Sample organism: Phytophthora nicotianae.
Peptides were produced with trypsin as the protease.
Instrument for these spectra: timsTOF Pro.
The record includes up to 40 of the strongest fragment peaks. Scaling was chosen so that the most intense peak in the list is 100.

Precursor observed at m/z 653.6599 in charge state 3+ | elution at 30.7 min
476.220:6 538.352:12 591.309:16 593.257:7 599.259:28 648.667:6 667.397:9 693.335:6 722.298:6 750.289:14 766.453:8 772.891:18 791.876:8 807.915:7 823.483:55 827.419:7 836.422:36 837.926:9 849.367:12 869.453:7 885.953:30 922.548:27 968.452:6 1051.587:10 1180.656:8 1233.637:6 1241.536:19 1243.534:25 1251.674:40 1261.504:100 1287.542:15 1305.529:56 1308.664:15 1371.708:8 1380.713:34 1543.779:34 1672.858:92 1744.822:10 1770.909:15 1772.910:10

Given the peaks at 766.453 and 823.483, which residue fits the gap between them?
The residue mass of glycine (G) is 57.021, which matches the gap of 57.030.

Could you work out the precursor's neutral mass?
1957.958 Da, the result of (m/z minus 1.00728) times 3.

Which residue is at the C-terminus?
R, that is, arginine.

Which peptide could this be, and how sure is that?
STVGAYEAEEVGVEHLLR
Match confidence: high, 90%

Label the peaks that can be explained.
{"538.352": "y4", "667.397": "y5", "766.453": "y6", "807.915": "y14^2+", "823.483": "y7", "827.419": "y15-H2O^2+", "836.422": "y15^2+", "885.953": "y16^2+", "922.548": "y8", "1051.587": "y9", "1251.674": "y11", "1380.713": "y12", "1543.779": "y13", "1770.909": "y16"}

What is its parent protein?
26S proteasome non-ATPase regulatory subunit 7 (AM587_10013243, W2LH43), residues 168 to 185; it is shared, with other genes numbering 1.

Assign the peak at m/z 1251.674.
What appears at m/z 1251.674 is y11, namely the last 11 residues (AEEVGVEHLLR), charge 1+.

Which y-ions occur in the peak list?
y4, y5, y6, y7, y8, y9, y11, y12, y13, y14, y15 and y16.